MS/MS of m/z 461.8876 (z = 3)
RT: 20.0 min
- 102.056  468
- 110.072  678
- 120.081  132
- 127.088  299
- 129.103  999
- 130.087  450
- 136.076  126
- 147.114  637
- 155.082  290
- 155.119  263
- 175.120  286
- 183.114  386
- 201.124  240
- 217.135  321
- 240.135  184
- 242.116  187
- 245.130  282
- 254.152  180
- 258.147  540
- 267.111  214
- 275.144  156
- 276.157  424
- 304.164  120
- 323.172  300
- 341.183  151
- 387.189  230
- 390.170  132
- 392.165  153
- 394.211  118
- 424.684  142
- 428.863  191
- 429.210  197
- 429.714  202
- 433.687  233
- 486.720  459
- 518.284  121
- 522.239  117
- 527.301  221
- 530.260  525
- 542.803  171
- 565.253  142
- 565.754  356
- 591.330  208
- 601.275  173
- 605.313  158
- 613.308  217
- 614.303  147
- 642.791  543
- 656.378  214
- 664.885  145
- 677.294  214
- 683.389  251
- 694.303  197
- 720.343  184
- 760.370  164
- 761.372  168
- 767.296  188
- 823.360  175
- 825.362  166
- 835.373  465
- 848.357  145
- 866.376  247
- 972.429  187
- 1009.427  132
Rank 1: [Delta:H(2)C(2)]-VGASAHDDSLEEK (75%)
Fragment annotation:
y1-H2O: 129.103
immonium H: 110.072
y1: 147.114
y2-H2O: 258.147
immonium E: 102.056
y7: 835.373
y8 2+: 486.720
y1-NH3: 130.087
y2: 276.157
b2: 183.114
y10 2+: 565.754
b4-H2O: 323.172
a2: 155.119
b9: 866.376
internal SL: 201.124
b9 2+: 433.687
y3-H2O: 387.189
y8: 972.429
y6: 720.343
b3: 254.152
y11 2+: 601.275
y5: 605.313
b6 2+: 275.144
b4: 341.183
b9-H2O: 848.357
b9-H2O 2+: 424.684
b8 2+: 390.170
y4: 518.284
b5-H2O: 394.211
y9 2+: 522.239

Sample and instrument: The sample: run type: standard; material: synthetic tryptic peptide pool. Instrument = Orbitrap Fusion ETD; fragmentation = HCD. No biological sample was used; the peptides were synthesised.